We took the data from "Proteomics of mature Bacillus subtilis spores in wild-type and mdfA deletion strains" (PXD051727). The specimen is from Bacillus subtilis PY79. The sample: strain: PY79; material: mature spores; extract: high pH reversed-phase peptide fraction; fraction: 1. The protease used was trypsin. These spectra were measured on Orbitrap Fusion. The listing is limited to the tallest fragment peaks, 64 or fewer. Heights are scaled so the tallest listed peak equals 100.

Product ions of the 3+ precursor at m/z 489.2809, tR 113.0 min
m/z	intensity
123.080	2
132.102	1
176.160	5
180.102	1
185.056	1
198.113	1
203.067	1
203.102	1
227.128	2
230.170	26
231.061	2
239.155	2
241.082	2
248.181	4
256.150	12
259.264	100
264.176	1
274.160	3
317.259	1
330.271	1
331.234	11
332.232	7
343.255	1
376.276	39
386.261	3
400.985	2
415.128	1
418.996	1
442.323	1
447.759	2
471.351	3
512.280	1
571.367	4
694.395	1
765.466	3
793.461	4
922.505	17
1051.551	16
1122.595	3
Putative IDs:
#1 [TMT6plex]-LVEVVEEAVII, carrying an aluminium ion in place of three protons (+23.958 Da) at an undetermined site: 0.90
Source protein: Small ribosomal subunit protein uS17 (rpsQ, P12874); Protein positions: 77-87; Measured neutral mass: 1464.821 Da
Ion assignments:
123.080	2	unknown
132.102	1	y1
176.160	5	unknown
180.102	1	unknown
185.056	1	unknown
198.113	1	unknown
203.067	1	unknown
203.102	1	unknown
227.128	2	unknown
230.170	26	whole tag
231.061	2	unknown
239.155	2	unknown
241.082	2	unknown
248.181	4	unknown
256.150	12	unknown
259.264	100	unknown
264.176	1	unknown
274.160	3	unknown
317.259	1	unknown
330.271	1	unknown
331.234	11	unknown
332.232	7	unknown
343.255	1	b1
376.276	39	unknown
386.261	3	unknown
400.985	2	unknown
415.128	1	unknown
418.996	1	unknown
442.323	1	b2
447.759	2	unknown
471.351	3	unknown
512.280	1	unknown
571.367	4	unknown
694.395	1	b4
765.466	3	a5
793.461	4	b5
922.505	17	b6
1051.551	16	b7
1122.595	3	b8